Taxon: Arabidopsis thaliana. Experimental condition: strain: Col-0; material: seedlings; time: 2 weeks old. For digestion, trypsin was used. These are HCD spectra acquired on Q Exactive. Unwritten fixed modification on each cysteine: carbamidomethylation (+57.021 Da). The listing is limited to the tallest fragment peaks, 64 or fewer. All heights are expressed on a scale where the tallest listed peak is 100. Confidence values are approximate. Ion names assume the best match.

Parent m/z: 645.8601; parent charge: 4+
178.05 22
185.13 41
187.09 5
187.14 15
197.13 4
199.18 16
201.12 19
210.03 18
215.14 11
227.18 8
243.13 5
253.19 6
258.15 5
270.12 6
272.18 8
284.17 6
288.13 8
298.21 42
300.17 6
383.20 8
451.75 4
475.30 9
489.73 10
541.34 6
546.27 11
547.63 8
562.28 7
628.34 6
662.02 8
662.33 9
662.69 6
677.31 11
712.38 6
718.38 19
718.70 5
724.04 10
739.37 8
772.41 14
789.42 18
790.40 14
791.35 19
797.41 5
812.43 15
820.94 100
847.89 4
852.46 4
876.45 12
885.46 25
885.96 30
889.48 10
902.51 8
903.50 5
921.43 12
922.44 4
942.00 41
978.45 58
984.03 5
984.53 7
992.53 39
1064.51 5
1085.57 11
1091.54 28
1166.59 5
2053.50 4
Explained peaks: 475.30 (y4), 718.38 (y6), 789.42 (y7), 902.51 (y8), 451.75 (y8++), 772.41 (y14++), 820.94 (y15++), 547.63 (y15+++), 885.46 (y16++), 942.00 (y17++), 628.34 (y17+++), 992.53 (y18++), 662.02 (y18+++), 1085.57 (y19++), 724.04 (y19+++), 185.13 (b2), 298.21 (b3), 812.43 (y15-NH3++), 876.45 (y16-H2O++), 984.03 (y18-NH3++), 187.14 (internal TL-CO), 197.13 (internal TL-H2O), 199.18 (internal IL-CO), 215.14 (internal TL), 227.18 (internal IL), 243.13 (internal LE), 270.12 (internal WT-H2O), 272.18 (internal LW-CO), 288.13 (internal WT), 300.17 (internal LW), 885.96 (y16++ iso1), 984.53 (y18-NH3++ iso1)
Best match: AILLWTLEPGERDALLANEATKR - confident
Mods: none | Calculated monoisotopic mass: 2579.4071 Da | Mass error: +1.6 ppm | Intensity explained: 62% | Bond coverage: 12 of 22 | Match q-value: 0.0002 | Protein: Annexin D1 (ANN1, Q9SYT0) | Position in protein: 76-98 | Measured neutral mass: 2579.411 Da